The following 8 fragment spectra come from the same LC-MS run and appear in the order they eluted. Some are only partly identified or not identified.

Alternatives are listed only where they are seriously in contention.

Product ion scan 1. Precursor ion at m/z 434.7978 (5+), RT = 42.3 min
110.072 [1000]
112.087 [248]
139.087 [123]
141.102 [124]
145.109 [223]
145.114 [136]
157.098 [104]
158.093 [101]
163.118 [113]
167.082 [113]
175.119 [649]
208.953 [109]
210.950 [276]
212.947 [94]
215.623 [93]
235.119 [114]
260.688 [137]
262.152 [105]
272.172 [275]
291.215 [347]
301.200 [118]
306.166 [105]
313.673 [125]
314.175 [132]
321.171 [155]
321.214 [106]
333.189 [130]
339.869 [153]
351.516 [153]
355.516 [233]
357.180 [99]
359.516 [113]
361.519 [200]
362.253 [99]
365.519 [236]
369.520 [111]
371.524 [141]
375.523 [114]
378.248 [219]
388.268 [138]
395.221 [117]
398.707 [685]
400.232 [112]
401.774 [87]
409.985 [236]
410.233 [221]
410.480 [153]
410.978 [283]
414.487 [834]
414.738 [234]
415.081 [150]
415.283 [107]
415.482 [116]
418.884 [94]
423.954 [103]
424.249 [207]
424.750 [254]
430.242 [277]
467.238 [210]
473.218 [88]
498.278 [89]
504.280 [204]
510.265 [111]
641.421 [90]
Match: [iTRAQ4plex]-DAPRPDHPPHDGHS[Phospho]PASR (prob. 90%)
Assigned peaks: 175.12 [y1]; 262.15 [y2]; 333.19 [y3]; 430.24 [y4]; 215.62 [y4(2+)]; 398.71 [b6(2+)]; 467.24 [b7(2+)]; 158.09 [y1-NH3]; 473.22 [y9-H3PO4(2+)]; 400.23 [a3]; 110.07 [H immonium]; 112.09 [R-NH3 immonium]; 145.11 [intact tag]

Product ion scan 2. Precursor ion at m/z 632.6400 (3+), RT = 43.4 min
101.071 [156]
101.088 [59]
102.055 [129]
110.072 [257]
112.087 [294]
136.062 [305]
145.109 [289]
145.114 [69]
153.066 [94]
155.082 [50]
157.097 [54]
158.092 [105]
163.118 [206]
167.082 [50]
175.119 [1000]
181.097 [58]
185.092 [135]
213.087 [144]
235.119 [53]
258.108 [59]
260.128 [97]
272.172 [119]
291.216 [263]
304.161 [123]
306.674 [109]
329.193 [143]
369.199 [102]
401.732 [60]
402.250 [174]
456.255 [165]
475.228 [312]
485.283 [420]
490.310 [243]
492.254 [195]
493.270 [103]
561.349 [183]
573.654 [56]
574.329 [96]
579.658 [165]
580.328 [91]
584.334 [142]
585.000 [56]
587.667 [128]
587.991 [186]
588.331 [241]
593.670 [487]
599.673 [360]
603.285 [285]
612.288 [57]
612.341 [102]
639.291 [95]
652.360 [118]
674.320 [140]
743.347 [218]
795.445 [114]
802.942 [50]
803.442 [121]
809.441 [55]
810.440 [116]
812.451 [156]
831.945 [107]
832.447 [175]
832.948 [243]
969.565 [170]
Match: [iTRAQ4plex]-NTDQASM[Oxidation]PDNTAAQK[iTRAQ4plex] (prob. 90%)
Assigned peaks: 291.22 [y1]; 490.31 [y3]; 561.35 [y4]; 475.23 [b3]; 603.29 [b4]; 674.32 [b5]; 402.25 [y2-NH3]; 743.35 [b6-H2O]; 101.07 [Q immonium]; 145.11 [intact tag]

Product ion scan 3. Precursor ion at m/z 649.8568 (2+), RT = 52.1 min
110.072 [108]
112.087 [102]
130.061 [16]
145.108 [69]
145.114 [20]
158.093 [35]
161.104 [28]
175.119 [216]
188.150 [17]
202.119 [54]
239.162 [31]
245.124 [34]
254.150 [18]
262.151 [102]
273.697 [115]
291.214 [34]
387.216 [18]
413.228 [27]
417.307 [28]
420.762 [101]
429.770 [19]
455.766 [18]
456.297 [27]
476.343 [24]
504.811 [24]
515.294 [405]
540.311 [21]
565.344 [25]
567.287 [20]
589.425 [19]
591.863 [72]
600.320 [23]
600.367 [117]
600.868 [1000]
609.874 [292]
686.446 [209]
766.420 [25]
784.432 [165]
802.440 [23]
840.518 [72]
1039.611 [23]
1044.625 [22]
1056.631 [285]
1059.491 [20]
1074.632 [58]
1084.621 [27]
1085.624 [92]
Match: [iTRAQ4plex]-K[iTRAQ4plex]SLS[Phospho]PGVSR (prob. 85%); alternatively [iTRAQ4plex]-K[iTRAQ4plex]S[Phospho]LSPGVSR (prob. 15%)
Assigned peaks (best match): 175.12 [y1]; 262.15 [y2]; 515.29 [y5]; 417.31 [b1]; 158.09 [y1-NH3]; 245.12 [y2-NH3]; 686.45 [b4-H3PO4]; 840.52 [b6-H3PO4]; 420.76 [b6-H3PO4(2+)]; 476.34 [a2]; 589.43 [a3]; 600.87 [precursor-H3PO4(2+)]; 254.15 [int(PGV)]; 112.09 [R-NH3 immonium]; 145.11 [intact tag]

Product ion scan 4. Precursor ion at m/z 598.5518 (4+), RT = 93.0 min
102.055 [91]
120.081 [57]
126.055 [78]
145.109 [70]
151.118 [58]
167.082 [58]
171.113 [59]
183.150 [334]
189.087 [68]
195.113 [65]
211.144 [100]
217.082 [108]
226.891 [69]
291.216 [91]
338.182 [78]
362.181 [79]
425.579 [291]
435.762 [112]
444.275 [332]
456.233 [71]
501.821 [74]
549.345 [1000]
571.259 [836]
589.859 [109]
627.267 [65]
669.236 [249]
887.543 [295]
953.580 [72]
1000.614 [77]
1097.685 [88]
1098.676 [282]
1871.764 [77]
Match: [iTRAQ4plex]-QNS[Phospho]DPTSENPPLPTRIEK[iTRAQ4plex] (prob. 90%)
Assigned peaks: 291.22 [y1]; 887.54 [y6]; 444.28 [y6(2+)]; 1097.69 [y8]; 549.35 [y8(2+)]; 669.24 [b4]; 435.76 [y6-NH3(2+)]; 456.23 [b3-H3PO4]; 571.26 [b4-H3PO4]; 183.15 [int(PL-CO)]; 189.09 [int(TS)]; 195.11 [int(PP)]; 211.14 [int(PL)]; 217.08 [int(SE)]; 102.06 [E immonium]; 145.11 [intact tag]

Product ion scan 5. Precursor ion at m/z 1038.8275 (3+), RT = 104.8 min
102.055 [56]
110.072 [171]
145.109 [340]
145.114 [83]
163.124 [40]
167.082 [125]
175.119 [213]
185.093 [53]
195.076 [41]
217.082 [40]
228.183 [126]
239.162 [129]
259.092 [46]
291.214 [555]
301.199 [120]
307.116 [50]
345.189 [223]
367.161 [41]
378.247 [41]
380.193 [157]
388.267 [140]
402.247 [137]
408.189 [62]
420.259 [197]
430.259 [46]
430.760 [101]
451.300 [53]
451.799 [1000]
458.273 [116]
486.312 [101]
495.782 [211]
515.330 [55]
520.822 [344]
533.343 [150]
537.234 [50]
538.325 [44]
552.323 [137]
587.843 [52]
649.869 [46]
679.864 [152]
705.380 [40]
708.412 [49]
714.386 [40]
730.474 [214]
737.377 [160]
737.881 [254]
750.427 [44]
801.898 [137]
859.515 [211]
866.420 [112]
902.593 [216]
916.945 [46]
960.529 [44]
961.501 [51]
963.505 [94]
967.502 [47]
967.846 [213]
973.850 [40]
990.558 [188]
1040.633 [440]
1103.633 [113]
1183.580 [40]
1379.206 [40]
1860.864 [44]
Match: [iTRAQ4plex]-AEIK[iTRAQ4plex]EMLAS[Phospho]DDEEESS[Phospho]PK[iTRAQ4plex]IEK[iTRAQ4plex] (prob. 98%)
Assigned peaks: 291.21 [y1]; 420.26 [y2]; 533.34 [y3]; 902.59 [y5]; 451.80 [y5(2+)]; 345.19 [b2]; 458.27 [b3]; 730.47 [b4]; 859.52 [b5]; 430.26 [b5(2+)]; 990.56 [b6]; 495.78 [b6(2+)]; 1103.63 [b7]; 552.32 [b7(2+)]; 587.84 [b8(2+)]; 402.25 [y2-H2O]; 515.33 [y3-H2O]; 486.31 [y6-H3PO4(2+)]; 679.86 [b10-H3PO4(2+)]; 737.38 [b11-H3PO4(2+)]; 801.90 [b12-H3PO4(2+)]; 866.42 [b13-H3PO4(2+)]; 1860.86 [b14-H3PO4]; 217.08 [int(ES)]; 259.09 [int(EE)]; 102.06 [E immonium]; 145.11 [intact tag]; 737.88 [b11-H3PO4(2+) isotope]

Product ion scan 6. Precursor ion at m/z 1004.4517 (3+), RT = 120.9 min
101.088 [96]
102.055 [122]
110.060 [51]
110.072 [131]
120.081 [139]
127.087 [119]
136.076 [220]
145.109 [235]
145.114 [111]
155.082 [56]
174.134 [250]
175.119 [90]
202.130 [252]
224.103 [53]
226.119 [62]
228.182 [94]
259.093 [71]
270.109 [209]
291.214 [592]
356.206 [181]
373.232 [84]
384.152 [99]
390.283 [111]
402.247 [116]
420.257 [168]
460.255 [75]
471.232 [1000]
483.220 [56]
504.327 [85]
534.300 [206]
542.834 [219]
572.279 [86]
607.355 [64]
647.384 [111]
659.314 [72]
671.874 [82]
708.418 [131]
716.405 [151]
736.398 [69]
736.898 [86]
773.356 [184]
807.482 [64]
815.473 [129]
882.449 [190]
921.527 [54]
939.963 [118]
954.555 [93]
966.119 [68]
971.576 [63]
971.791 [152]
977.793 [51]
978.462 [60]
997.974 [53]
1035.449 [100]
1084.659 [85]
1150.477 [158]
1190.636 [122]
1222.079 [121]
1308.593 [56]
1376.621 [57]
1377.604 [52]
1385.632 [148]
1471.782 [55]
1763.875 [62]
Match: [iTRAQ4plex]-GPGDTSNFDDYEEEEIRVS[Phospho]INEK[iTRAQ4plex] (prob. 99%)
Assigned peaks: 291.21 [y1]; 420.26 [y2]; 534.30 [y3]; 647.38 [y4]; 202.13 [b1]; 356.21 [b3]; 471.23 [b4]; 572.28 [b5]; 659.31 [b6]; 773.36 [b7]; 1035.45 [b9]; 1150.48 [b10]; 402.25 [y2-H2O]; 716.41 [y5-H3PO4]; 815.47 [y6-H3PO4]; 971.58 [y7-H3PO4]; 1084.66 [y8-H3PO4]; 542.83 [y8-H3PO4(2+)]; 607.36 [y9-H3PO4(2+)]; 671.87 [y10-H3PO4(2+)]; 1471.78 [y11-H3PO4]; 736.40 [y11-H3PO4(2+)]; 882.45 [y13-H3PO4(2+)]; 939.96 [y14-H3PO4(2+)]; 1222.08 [y19-H3PO4(2+)]; 174.13 [a1]; 971.79 [precursor-H3PO4(3+)]; 127.09 [int(PG-CO)]; 155.08 [int(PG)]; 259.09 [int(EE)]; 270.11 [int(PGD)]; 102.06 [E immonium]; 120.08 [F immonium]; 136.08 [Y immonium]; 145.11 [intact tag]; 736.90 [y11-H3PO4(2+) isotope]

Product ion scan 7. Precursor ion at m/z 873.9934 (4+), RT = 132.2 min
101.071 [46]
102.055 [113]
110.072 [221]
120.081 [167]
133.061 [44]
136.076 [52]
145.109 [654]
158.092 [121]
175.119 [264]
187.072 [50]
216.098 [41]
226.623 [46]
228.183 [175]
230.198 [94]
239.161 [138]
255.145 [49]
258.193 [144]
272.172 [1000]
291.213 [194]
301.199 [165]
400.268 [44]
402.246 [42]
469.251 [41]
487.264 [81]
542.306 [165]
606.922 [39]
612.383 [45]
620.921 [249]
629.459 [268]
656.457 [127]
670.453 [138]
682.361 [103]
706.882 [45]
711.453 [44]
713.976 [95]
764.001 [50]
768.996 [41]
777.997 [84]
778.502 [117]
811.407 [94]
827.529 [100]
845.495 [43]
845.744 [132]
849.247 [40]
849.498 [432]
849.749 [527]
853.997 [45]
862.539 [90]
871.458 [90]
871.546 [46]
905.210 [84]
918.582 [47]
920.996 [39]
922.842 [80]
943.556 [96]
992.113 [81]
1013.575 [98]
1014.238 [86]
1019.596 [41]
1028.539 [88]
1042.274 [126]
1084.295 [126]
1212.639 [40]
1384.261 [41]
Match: [iTRAQ4plex]-IVK[iTRAQ4plex]PLEK[iTRAQ4plex]VSQVSLESLEK[iTRAQ4plex]ENVQS[Phospho]PR (prob. 99%)
Assigned peaks: 175.12 [y1]; 272.17 [y2]; 258.19 [b1]; 629.46 [b3]; 620.92 [b7(2+)]; 670.45 [b8(2+)]; 713.98 [b9(2+)]; 778.00 [b10(2+)]; 827.53 [b11(2+)]; 992.11 [b14(2+)]; 905.21 [b19(3+)]; 158.09 [y1-NH3]; 255.15 [y2-NH3]; 469.25 [y4-H3PO4]; 682.36 [y6-H3PO4]; 811.41 [y7-H3PO4]; 542.31 [y8-H3PO4(2+)]; 1212.64 [y9-H3PO4]; 706.88 [y11-H3PO4(2+)]; 871.46 [y14-H3PO4(2+)]; 921.00 [y15-H3PO4(2+)]; 1028.54 [y17-H3PO4(2+)]; 769.00 [b10-H2O(2+)]; 862.54 [b12-NH3(2+)]; 918.58 [b13-H2O(2+)]; 230.20 [a1]; 849.50 [precursor-H3PO4(4+)]; 216.10 [int(SQ)]; 402.25 [int(EK[iTRAQ4plex])]; 612.38 [int(K[iTRAQ4plex]PLE)]; 711.45 [int(PLEK[iTRAQ4plex]V)]; 101.07 [Q immonium]; 102.06 [E immonium]; 145.11 [intact tag]; 778.50 [b10(2+) isotope]; 849.75 [precursor-H3PO4(4+) isotope]

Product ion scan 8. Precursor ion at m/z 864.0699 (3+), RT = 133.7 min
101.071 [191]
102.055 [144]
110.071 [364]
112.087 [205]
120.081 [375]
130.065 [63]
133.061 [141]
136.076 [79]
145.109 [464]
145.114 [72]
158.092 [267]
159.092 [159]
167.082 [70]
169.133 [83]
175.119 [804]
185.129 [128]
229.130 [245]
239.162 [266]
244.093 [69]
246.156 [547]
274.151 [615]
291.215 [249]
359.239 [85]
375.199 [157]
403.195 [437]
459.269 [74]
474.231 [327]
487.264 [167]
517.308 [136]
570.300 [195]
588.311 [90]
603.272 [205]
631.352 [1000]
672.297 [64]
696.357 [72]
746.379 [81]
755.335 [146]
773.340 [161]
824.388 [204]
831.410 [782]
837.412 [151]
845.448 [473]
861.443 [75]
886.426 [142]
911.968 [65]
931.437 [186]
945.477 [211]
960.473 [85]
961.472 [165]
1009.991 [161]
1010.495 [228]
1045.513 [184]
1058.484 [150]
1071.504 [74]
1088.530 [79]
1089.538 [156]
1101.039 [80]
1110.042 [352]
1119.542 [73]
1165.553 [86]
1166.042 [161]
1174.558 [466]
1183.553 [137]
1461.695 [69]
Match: [iTRAQ4plex]-EEAES[Phospho]TLQSFRQDVDNASLAR (prob. 60%); alternatively [iTRAQ4plex]-EEAEST[Phospho]LQSFRQDVDNASLAR (prob. 35%)
Assigned peaks (best match): 175.12 [y1]; 246.16 [y2]; 359.24 [y3]; 517.31 [y5]; 631.35 [y6]; 746.38 [y7]; 845.45 [y8]; 960.47 [y9]; 1088.53 [y10]; 696.36 [y12(2+)]; 274.15 [b1]; 403.20 [b2]; 474.23 [b3]; 603.27 [b4]; 158.09 [y1-NH3]; 229.13 [y2-NH3]; 1071.50 [y10-NH3]; 1461.70 [y13-NH3]; 945.48 [y17-H3PO4(2+)]; 1009.99 [y18-H3PO4(2+)]; 1045.51 [y19-H3PO4(2+)]; 1110.04 [y20-H3PO4(2+)]; 672.30 [b5-H3PO4]; 773.34 [b6-H3PO4]; 886.43 [b7-H3PO4]; 824.39 [b13-H3PO4(2+)]; 931.44 [b15-H3PO4(2+)]; 375.20 [a2]; 831.41 [precursor-H3PO4(3+)]; 185.13 [int(LA)]; 244.09 [int(QD)]; 101.07 [Q immonium]; 102.06 [E immonium]; 112.09 [R-NH3 immonium]; 120.08 [F immonium]; 145.11 [intact tag]; 1010.50 [y18-H3PO4(2+) isotope]

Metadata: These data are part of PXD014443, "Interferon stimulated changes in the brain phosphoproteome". The sample was obtained from Mus musculus. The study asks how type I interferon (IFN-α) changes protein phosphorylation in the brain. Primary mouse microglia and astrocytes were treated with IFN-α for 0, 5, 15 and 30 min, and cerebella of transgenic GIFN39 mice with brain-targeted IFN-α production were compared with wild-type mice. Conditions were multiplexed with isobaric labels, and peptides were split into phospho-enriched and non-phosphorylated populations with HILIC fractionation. The sample: material: primary astrocytes; extract: singly phosphorylated peptides; fraction: 2. The protein sample was treated with trypsin for digestion. MS used: Q Exactive.